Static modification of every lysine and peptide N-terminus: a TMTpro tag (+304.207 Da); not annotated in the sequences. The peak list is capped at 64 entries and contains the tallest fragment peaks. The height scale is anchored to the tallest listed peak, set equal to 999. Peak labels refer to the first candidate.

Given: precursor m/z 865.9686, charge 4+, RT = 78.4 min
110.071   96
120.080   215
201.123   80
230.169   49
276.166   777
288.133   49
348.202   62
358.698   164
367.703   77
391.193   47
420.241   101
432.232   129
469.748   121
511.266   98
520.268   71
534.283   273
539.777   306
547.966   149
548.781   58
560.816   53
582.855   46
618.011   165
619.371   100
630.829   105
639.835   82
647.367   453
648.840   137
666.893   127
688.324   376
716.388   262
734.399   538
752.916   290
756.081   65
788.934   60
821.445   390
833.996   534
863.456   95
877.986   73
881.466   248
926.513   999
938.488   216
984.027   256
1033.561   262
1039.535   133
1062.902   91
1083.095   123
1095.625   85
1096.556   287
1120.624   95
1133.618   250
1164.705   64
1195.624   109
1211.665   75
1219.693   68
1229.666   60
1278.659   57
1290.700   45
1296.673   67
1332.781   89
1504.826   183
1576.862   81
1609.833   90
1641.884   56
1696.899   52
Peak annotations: y2 at 276.17, y3 at 391.19, y6 at 688.32, y7 at 1120.62, y7^2 at 560.82, y8 at 1219.69, y9 at 1332.78, y9^2 at 666.89, y11 at 1504.83, y11^2 at 752.92, y12 at 1641.88, y12^2 at 821.45, y12^3 at 547.97, y13^2 at 877.99, y14^2 at 926.51, y14^3 at 618.01, y15^2 at 984.03, y16^2 at 1033.56, y17^2 at 1083.10, y18^2 at 1133.62, y18^3 at 756.08, y20^2 at 1211.67, y22^2 at 1290.70, b1 at 420.24, b2 at 534.28, b3 at 647.37, b4 at 734.40, b5 at 881.47, b6 at 938.49, b7 at 1039.54, b8 at 1096.56, b9 at 1195.62, b10 at 1296.67, b13 at 1609.83, b4-18 at 716.39, b5-18 at 863.46, b10-18 at 1278.66, a3 at 619.37, internal IS at 201.12, internal PLH at 348.20, immonium H at 110.07, immonium F at 120.08
First choice: DNISFGTGVTVVDPLHGDIVKPAEDTR
Posterior probability: 99%
Mods: only the fixed ones
Chemical formula: C140[13C]14H248N36[15N]4O49
Precursor error: -1.2 ppm
Backbone bonds with an ion: 22 of 26
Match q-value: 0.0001
Protein's organism: Bdellovibrio bacteriovorus
Stretches of unproven order: G17-D18, P22-E24, T26-R27

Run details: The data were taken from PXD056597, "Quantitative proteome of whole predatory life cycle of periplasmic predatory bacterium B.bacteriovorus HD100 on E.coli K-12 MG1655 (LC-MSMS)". The sample was obtained from Bdellovibrio bacteriovorus HD100. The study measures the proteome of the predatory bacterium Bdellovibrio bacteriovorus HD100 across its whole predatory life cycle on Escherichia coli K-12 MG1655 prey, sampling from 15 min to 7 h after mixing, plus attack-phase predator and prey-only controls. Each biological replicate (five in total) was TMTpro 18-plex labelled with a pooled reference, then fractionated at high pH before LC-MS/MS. Sample conditions: strain: HD100 and K-12 MG1655; material: cell pellet; genotype: wild type; medium: Ca/HEPES buffer. The protease used was trypsin. For these measurements the instrument was Orbitrap Fusion Lumos.